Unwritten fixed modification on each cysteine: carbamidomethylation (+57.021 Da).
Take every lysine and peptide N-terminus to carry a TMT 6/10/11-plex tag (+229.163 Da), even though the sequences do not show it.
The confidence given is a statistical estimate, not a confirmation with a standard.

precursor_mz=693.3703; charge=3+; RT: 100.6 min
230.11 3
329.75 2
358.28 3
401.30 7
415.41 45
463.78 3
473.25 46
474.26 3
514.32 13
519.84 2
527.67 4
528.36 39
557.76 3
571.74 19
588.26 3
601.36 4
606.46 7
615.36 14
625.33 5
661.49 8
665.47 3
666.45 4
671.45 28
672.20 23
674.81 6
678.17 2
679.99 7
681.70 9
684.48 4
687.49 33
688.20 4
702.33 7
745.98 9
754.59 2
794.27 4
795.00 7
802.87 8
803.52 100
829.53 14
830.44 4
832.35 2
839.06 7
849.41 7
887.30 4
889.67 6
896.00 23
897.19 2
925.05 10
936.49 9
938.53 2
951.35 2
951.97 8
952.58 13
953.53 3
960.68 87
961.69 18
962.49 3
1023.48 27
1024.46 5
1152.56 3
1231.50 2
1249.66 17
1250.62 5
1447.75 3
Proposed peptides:
1. AKGNPESSFNDANLR (near certain)
Modified residues: only the fixed ones
Chemical formula: C83[13C]8H146N24[15N]2O29
Backbone bonds with an ion: 14 of 14
Protein: Cytochrome P450 2D3 (Cyp2d3, P12938)
Location: 285-299
Species: Rattus norvegicus
Stretches of unproven order: none
Explained peaks: 329.75 -> b2(2+), 358.28 -> b3(2+), 415.41 -> b4(2+), 463.78 -> b5(2+), 473.25 -> y4, 474.26 -> y4 isotope, 528.36 -> b6(2+), 571.74 -> b7(2+), 588.26 -> y5, 606.46 -> b8-18(2+), 615.36 -> b8(2+), 625.33 -> y11(2+), 679.99 -> b9-18(2+), 702.33 -> y6, 745.98 -> b10(2+), 803.52 -> b11(2+), 829.53 -> b4, 830.44 -> b4 isotope, 832.35 -> y7-17, 839.06 -> b12(2+), 849.41 -> y7, 889.67 -> y14(2+), 896.00 -> b13(2+), 936.49 -> y8, 952.58 -> b14(2+), 1023.48 -> y9, 1024.46 -> y9 isotope, 1152.56 -> y10, 1249.66 -> y11, 1250.62 -> y11 isotope

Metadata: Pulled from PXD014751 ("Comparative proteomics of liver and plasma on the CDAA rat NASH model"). The specimen is from Rattus norvegicus. Protease: trypsin. These are CID spectra acquired on Orbitrap Fusion Lumos. MS2 resolution: low (0.5 m/z tolerance).